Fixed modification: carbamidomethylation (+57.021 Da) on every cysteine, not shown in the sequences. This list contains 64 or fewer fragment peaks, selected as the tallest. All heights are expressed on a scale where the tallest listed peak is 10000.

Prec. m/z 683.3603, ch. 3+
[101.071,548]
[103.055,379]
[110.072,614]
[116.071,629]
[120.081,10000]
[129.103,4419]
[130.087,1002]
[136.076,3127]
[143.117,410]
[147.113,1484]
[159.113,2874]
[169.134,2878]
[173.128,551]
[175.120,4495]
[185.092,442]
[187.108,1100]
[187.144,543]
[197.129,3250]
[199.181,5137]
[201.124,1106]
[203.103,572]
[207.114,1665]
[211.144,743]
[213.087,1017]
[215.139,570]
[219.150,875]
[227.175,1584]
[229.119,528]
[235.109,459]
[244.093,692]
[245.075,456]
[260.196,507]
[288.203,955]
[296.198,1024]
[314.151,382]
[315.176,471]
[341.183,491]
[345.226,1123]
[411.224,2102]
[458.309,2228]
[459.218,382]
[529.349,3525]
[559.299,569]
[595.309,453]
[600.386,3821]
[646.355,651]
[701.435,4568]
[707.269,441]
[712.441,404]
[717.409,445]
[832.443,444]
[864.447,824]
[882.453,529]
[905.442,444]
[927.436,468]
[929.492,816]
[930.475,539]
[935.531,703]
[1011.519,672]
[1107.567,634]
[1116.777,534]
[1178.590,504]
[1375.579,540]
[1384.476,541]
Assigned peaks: {"y1": 175.120, "y3": 345.226, "y4": 458.309, "y5": 529.349, "y6": 600.386, "y7": 701.435, "y9": 935.531, "y11": 1107.567, "b2": 187.108, "a2": 159.113, "int VP-CO": 169.134, "int TT-H2O": 185.092, "int VP": 197.129, "int TT": 203.103, "int SF-CO": 207.114, "int SF": 235.109, "int AGD": 244.093, "int VPV": 296.198, "int PVVD": 411.224, "immonium F": 120.081}
Possible peptides:
  SVPVVDTTAAGDSFTAALAVR (confidence 90%)
Mods: none | Molecular formula: C89H146N24O31 | Calculated mass: 2047.0586 Da | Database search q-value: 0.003 | Source protein: Ribokinase (rbsK, A0AA87TEX2) | Position in protein: 240-260 | Measured neutral mass: 2047.059 Da

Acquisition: Sample details: material: cell pellet. Proteolysis was carried out with trypsin. Instrument used: Q Exactive.